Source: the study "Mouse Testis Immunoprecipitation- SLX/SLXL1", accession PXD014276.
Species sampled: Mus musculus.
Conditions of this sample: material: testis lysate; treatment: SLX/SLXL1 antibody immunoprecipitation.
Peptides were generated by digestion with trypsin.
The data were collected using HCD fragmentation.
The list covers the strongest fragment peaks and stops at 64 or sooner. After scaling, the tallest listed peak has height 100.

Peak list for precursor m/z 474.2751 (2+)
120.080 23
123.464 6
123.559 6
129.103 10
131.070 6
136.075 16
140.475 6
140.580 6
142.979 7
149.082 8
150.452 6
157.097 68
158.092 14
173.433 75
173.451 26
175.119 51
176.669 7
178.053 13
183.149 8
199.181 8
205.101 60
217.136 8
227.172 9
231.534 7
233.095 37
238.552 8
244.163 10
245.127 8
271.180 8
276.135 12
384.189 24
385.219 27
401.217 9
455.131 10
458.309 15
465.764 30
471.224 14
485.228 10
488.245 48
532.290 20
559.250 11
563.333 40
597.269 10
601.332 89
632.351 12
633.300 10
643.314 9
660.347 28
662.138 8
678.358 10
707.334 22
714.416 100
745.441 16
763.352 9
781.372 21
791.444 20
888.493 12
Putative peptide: RIDFQIR, 0.99
Modifications: none | Elemental formula: C42H70N14O11 | Monoisotopic mass: 946.5348 Da | Error: +0.8 ppm | Intensity explained: 25% | Bond coverage: 6 of 6 | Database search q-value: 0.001 | Source protein: Tektin-5 (Tekt5, G5E8A8) | Protein positions: 235-241 | Precursor neutral mass: 946.536 Da
Ion assignments:
120.080 23 imm F
123.464 6 none
123.559 6 none
129.103 10 none
131.070 6 none
136.075 16 none
140.475 6 none
140.580 6 none
142.979 7 none
149.082 8 none
150.452 6 none
157.097 68 none
158.092 14 y1-NH3+
173.433 75 none
173.451 26 none
175.119 51 y1+
176.669 7 none
178.053 13 none
183.149 8 none
199.181 8 none
205.101 60 none
217.136 8 none
227.172 9 none
231.534 7 none
233.095 37 none
238.552 8 none
244.163 10 none
245.127 8 none
271.180 8 y2-NH3+
276.135 12 none
384.189 24 none
385.219 27 b3+
401.217 9 none
455.131 10 none
458.309 15 none
465.764 30 precursor-NH3++
471.224 14 none
485.228 10 none
488.245 48 none
532.290 20 b4+
559.250 11 none
563.333 40 y4+
597.269 10 none
601.332 89 none
632.351 12 a5+
633.300 10 none
643.314 9 b5-NH3+
660.347 28 b5+
662.138 8 none
678.358 10 y5+
707.334 22 none
714.416 100 none
745.441 16 none
763.352 9 none
781.372 21 none
791.444 20 y6+
888.493 12 none